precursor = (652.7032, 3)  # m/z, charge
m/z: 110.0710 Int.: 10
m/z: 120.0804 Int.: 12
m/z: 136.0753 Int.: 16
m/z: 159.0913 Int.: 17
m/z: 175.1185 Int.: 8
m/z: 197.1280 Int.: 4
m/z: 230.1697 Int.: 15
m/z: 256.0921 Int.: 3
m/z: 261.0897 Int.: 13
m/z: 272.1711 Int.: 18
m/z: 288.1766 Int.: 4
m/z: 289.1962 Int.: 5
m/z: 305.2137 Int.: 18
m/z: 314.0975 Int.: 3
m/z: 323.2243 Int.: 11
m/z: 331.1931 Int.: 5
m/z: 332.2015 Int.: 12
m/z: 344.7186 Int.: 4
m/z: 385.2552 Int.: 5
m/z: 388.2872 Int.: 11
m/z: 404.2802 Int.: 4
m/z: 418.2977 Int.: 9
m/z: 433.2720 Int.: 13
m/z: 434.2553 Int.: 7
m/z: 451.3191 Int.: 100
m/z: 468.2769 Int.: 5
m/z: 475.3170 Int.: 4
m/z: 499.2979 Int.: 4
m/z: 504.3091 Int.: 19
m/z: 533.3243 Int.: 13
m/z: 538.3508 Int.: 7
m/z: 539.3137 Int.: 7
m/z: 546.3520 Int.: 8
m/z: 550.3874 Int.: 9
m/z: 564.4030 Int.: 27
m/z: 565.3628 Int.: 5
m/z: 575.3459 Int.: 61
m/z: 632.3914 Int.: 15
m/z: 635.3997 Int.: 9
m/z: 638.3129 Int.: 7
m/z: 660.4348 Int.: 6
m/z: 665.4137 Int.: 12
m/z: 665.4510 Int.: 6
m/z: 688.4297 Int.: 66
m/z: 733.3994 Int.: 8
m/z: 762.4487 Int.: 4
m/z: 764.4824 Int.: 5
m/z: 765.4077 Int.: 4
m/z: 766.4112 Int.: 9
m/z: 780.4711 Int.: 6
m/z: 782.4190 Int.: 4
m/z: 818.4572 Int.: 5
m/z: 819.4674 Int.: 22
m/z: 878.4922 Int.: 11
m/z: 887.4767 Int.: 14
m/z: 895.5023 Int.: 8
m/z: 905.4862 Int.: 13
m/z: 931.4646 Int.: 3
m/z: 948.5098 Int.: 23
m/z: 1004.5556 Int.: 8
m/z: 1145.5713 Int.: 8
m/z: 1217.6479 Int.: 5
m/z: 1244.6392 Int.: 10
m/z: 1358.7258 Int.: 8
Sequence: [TMTpro]-QAAIMELDDTLK[TMTpro]
Match confidence: high
Mods: a TMTpro tag on the N-terminus and a TMTpro tag on K12
Chemical formula: C73[13C]14H148N16[15N]4O27S
Cleavages seen: 11 of 11
Ions assigned: y1 = 451.3191, b4 = 688.4297, b3 = 575.3459, y2 = 564.4030, b6 = 948.5098, b5 = 819.4674, b2 = 504.3091, cleaved tag = 305.2137, int. ME = 261.0897, b1 = 433.2720, y5 = 895.5023, y4 = 780.4711, y3 = 665.4510, a4 = 660.4348

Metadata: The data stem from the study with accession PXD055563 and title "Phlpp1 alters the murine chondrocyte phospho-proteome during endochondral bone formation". This one is from Mus musculus. Conditions of this sample: material: chondrocytes; extract: total protein (unenriched); fraction: 12. The sample was digested using trypsin. Spectra were acquired on Orbitrap Fusion Lumos.